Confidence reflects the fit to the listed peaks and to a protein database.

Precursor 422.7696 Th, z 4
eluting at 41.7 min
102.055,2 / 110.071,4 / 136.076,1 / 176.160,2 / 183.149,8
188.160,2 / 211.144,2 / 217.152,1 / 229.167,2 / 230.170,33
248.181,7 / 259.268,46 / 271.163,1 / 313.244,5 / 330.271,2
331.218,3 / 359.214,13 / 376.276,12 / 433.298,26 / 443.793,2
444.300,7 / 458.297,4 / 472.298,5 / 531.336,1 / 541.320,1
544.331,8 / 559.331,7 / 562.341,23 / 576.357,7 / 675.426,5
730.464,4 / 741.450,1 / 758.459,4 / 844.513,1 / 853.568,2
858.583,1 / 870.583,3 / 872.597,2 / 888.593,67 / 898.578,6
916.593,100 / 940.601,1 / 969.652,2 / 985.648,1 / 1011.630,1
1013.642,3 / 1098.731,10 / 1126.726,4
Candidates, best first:
1. [TMT6plex]-EISK[TMT6plex]PIEGK[TMT6plex], probability 99%
Chemical formula: C68[13C]12H137N14[15N]3O21 | Calculated mass: 1687.0489 Da | Explained intensity: 76% | Backbone bonds with an ion: 8 of 8 | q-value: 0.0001 | Neutral mass: 1687.049 Da
Identified fragments:
  916.593 b(4)
  888.593 a(4)
  230.170 intact tag
  433.298 y(2)
  562.341 y(3)
  359.214 b(1)
  376.276 y(1)
  1098.731 a(6)
  183.149 PI-CO internal
  544.331 y(3)-H2O
  444.300 a(2)
  559.331 b(3)
  898.578 b(4)-H2O
  472.298 b(2)
  675.426 y(4)
  1126.726 b(6)
  1013.642 b(5)
  331.218 a(1)
  211.144 PI internal
  102.055 imm. E
  985.648 a(5)
  217.152 y(2)^2
  541.320 b(3)-H2O
  531.336 a(3)

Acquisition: The sample originates from Bacillus subtilis PY79. Experimental condition: strain: PY79; material: mature spores; extract: high pH reversed-phase peptide fraction; fraction: 5. Proteins were cut into peptides with trypsin. MS/MS acquired on Orbitrap Fusion.